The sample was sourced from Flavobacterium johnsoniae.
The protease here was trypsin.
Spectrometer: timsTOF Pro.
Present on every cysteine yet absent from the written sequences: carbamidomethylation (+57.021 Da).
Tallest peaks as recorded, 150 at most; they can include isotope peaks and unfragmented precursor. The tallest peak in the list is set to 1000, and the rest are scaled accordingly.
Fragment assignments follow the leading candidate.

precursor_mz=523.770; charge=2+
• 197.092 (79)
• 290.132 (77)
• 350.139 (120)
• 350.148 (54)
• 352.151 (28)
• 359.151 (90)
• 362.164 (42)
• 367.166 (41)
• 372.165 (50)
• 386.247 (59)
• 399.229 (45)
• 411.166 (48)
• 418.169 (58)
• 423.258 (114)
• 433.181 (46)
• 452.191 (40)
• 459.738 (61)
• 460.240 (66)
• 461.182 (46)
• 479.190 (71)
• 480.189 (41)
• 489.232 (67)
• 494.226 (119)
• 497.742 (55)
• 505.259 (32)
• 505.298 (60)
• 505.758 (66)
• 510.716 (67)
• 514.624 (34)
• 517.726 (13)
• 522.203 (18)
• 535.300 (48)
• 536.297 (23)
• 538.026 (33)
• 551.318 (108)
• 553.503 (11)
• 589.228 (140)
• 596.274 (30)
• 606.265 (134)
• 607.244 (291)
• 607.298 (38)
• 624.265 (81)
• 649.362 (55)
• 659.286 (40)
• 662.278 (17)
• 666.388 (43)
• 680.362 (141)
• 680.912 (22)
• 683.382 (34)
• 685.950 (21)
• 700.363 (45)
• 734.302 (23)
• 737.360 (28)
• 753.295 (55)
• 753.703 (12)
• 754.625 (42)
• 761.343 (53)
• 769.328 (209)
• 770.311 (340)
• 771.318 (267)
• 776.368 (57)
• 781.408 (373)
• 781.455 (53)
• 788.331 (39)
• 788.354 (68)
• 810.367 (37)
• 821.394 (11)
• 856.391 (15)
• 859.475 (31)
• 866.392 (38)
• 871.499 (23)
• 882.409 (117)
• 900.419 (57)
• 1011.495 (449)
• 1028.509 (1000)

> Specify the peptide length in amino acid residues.
Residues: 8.

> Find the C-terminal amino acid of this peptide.
K (lysine).

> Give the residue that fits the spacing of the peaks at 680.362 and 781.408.
For a gap of 101.046, the match is threonine (T), with residue mass 101.048.

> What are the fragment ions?
423.258 y3 +YIK, 551.318 y4 +Q, 680.362 y5 +E, 781.408 y6 +T, 459.738 y7++ +H, 367.166 b3 +QHT, 624.265 b5 +EQ, 900.419 b7 +YI, 350.148 b3-NH3, 479.190 b4-NH3, 606.265 b5-H2O, 607.244 b5-NH3, 769.328 b6-H2O, 770.311 b6-NH3, 882.409 b7-H2O, 596.274 a5, 460.240 y7++ isotope, 480.189 b4-NH3 isotope, 771.318 b6-NH3 isotope

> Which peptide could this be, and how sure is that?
{"QHTEQYIK": "99%"}

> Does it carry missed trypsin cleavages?
None.

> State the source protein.
Heptosyltransferase-2 (SAMN05444388_105265, A0A1M5P7M6), residues 319 to 326.

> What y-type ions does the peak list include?
y3, y4, y5, y6 and y7.

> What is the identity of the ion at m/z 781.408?
Ion y6 is the peak at m/z 781.408: the last 6 residues (TEQYIK), charge 1+.